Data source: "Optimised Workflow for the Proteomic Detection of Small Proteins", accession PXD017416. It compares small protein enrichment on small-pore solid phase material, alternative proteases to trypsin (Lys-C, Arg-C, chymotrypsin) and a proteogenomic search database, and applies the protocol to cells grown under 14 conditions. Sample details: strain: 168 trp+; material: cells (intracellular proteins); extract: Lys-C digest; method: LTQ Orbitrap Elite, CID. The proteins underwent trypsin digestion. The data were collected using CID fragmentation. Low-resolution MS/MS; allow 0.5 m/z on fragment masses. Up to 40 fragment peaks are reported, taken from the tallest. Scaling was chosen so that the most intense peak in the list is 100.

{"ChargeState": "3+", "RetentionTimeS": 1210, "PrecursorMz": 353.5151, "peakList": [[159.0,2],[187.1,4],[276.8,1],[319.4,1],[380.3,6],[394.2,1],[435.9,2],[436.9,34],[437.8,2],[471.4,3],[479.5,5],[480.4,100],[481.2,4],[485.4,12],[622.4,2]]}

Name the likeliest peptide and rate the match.
VSIHDIC(+57.02)SK, probability 0.99

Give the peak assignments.
a2	159.0
b2	187.1
y6++	380.3
y3	394.2
y7++	436.9
y8-H2O++	471.4
y8++	480.4
y5	622.4

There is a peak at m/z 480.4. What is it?
The annotation at m/z 480.4 is y8++, which stands for the last 8 residues (SIHDICSK), charge 2+.

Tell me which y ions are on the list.
y3, y5, y6, y7 and y8.

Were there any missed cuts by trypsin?
None.